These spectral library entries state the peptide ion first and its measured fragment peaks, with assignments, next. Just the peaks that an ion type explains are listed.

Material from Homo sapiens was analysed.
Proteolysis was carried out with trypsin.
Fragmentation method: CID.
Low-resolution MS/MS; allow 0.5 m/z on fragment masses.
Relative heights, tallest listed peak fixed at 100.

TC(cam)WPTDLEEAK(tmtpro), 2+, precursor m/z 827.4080
262.13: 6 = b2;
448.12: 19 = b3;
451.35: 38 = y1;
452.31: 4 = y1 M+1;
522.30: 26 = y2;
603.83: 22 = y8++;
633.35: 9 = y3-H2O;
646.35: 8 = b5;
651.38: 28 = y3;
652.35: 4 = y3 M+1;
696.80: 68 = y9++;
761.26: 9 = b6;
763.36: 9 = y4-NH3;
780.40: 36 = y4;
781.32: 12 = y4 M+1;
818.34: 17 = prec-H2O++;
856.39: 7 = b7-H2O;
874.29: 8 = b7;
893.52: 18 = y5;
985.39: 4 = b8-H2O;
1003.42: 11 = b8;
1008.51: 11 = y6;
1109.60: 4 = y7;
1132.44: 11 = b9;
1133.43: 4 = b9 M+1;
1185.49: 5 = b10-H2O;
1188.68: 3 = y8-H2O;
1203.47: 14 = b10;
1204.48: 5 = b10 M+1;
1206.69: 100 = y8;
1207.65: 25 = y8 M+1;
1392.73: 15 = y9
Estimated probability: 99%